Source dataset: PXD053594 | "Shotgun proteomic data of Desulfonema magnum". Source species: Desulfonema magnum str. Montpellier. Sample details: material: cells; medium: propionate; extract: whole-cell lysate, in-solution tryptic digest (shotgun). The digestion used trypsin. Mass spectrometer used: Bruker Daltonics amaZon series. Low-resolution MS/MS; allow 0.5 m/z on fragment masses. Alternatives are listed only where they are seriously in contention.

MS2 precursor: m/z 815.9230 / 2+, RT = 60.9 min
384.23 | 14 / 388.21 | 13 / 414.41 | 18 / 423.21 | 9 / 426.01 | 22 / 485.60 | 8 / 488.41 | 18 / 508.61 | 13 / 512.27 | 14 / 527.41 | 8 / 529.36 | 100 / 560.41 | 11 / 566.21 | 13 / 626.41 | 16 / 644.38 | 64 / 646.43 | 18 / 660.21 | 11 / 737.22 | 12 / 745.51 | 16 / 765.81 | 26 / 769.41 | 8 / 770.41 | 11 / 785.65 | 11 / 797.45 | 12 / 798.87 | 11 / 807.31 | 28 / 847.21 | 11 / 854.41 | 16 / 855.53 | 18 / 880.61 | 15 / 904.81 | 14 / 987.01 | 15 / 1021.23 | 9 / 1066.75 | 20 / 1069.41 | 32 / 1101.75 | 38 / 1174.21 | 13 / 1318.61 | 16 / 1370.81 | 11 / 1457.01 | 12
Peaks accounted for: 529.36 (y(4)); 644.38 (y(5)); 488.41 (y(8)++); 1318.61 (y(11)); 785.65 (b(7)); 512.27 (y(4)-NH3); 626.41 (y(5)-H2O); 854.41 (b(8)-H2O); 855.53 (b(8)-NH3); 384.23 (a(4))
Top candidate: VVNVIMESDDRPTR
Est. probability: 0.90
Modified residues: none
Chemical formula: C67H115N21O24S
Calculated monoisotopic mass: 1629.8145 Da
Mass error: +10.4 ppm
Bonds covered: 5 of 13
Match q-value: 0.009
Source protein: Large ribosomal subunit protein uL6 (rplF, A0A975BHI4)
Organism: Desulfonema magnum
Measured neutral mass: 1629.831 Da